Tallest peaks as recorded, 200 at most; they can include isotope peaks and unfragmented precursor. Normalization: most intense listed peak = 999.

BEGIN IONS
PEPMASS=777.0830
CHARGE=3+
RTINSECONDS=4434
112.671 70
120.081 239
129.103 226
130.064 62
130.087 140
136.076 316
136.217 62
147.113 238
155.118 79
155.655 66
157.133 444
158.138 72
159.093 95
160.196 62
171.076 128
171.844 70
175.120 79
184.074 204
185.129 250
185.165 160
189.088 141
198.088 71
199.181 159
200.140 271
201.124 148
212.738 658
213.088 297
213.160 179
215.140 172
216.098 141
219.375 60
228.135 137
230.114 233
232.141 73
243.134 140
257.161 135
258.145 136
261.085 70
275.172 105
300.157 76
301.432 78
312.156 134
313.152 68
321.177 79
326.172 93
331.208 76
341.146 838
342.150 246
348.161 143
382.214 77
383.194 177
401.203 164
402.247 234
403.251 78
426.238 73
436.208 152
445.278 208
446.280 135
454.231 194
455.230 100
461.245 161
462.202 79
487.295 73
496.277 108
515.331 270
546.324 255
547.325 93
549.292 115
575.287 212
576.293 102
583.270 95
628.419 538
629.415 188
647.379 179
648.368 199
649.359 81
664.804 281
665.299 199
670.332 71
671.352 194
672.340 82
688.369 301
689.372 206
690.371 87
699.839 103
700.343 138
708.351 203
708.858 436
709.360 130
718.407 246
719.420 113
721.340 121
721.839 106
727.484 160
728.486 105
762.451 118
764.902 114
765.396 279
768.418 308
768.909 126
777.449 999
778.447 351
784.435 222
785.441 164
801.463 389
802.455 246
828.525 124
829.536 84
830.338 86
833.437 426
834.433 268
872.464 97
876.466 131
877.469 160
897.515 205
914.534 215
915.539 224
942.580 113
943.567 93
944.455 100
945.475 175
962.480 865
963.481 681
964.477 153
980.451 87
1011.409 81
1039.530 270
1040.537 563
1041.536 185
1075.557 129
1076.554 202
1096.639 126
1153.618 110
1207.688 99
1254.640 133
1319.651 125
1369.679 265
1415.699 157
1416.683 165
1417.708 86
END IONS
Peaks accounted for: 147.113 y1+, 275.172 y2+, 445.278 y4+, 546.324 y5+, 647.379 y6+, 718.407 y7+, 833.437 y8+, 962.480 y9+, 1075.557 y10+, 1415.699 y13+, 708.351 y13++, 764.902 y14++, 228.135 b2+, 462.202 b4+, 575.287 b5+, 688.369 b6+, 801.463 b7+, 914.534 b8+, 129.103 y1-H2O+, 130.087 y1-NH3+, 257.161 y2-H2O+, 258.145 y2-NH3+, 944.455 y9-H2O+, 699.839 y13-NH3++, 671.352 b6-NH3+, 784.435 b7-NH3+, 897.515 b8-NH3+, 200.140 a2+, 326.172 internal-LPD, 341.146 internal-PDQ, 348.161 internal-LSM[Oxidation], 454.231 internal-LPDQ, 461.245 internal-LSM[Oxidation]L, 487.295 internal-M[Oxidation]LII, 583.270 internal-PDQIE, 342.150 internal-PDQ isotope, 455.230 internal-LPDQ isotope, 547.325 y5+ isotope, 576.293 b5+ isotope, 689.372 b6+ isotope, 690.371 b6+ 2nd isotope, 700.343 y13-NH3++ isotope, 785.441 b7-NH3+ isotope, 915.539 b8+ isotope, 963.481 y9+ isotope, 964.477 y9+ 2nd isotope
Peptide call: NLSM[Oxidation]LIILPDQIEDATTGLQK
Assignment confidence: 99%
Theoretical neutral mass: 2328.2247 Da; Intensity explained: 38%; Cleavages seen: 15 of 20; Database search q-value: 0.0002; Organism: Danio rerio; Residues whose order the peaks leave open: N1-L2, S3-M4, P9-Q11, G18-L19
Looks chimeric with: STESEEVFEGEYNTVLIAVGR [z=3] - 175.120 y1+, 189.088 b2+, 232.141 y2+, 331.208 y3+, 402.247 y4+, 515.331 y5+, 628.419 y6+, 727.484 y7+, 828.525 y8+, 942.580 y9+

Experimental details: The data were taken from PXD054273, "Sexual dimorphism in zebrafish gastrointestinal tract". The sample analysed here came from Danio rerio. Conditions of this sample: material: gastrointestinal tract. Digestion was done with trypsin. Acquisition details: instrument Q Exactive HF, fragmentation HCD.